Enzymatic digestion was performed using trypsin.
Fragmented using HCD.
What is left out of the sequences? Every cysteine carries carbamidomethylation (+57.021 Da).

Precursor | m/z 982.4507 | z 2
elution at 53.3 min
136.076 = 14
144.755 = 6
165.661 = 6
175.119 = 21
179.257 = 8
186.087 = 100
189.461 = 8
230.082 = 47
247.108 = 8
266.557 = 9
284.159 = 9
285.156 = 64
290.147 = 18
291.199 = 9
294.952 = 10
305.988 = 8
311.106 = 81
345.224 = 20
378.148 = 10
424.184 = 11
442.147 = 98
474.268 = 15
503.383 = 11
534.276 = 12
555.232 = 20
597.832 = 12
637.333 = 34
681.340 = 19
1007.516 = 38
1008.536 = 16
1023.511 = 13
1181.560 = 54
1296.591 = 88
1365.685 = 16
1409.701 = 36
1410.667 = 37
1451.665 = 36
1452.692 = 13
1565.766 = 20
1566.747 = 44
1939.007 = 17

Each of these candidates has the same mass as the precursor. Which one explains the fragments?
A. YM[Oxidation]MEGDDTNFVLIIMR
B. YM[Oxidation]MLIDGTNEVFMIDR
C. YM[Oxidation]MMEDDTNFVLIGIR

B
Matched b and y ions by option: 3 for A, 10 for B and 4 for C.

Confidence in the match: probable
Matched peaks:
- 442.147: b(3)
- 1296.591: y(11)
- 311.106: b(2)
- 1181.560: y(10)
- 175.119: y(1)
- 555.232: b(4)
- 681.340: y(5)
- 290.147: y(2)
- 136.076: immonium Y
- 1023.511: y(8)
- 534.276: y(4)
- 378.148: b(3)-CH4SO
- 247.108: b(2)-CH4SO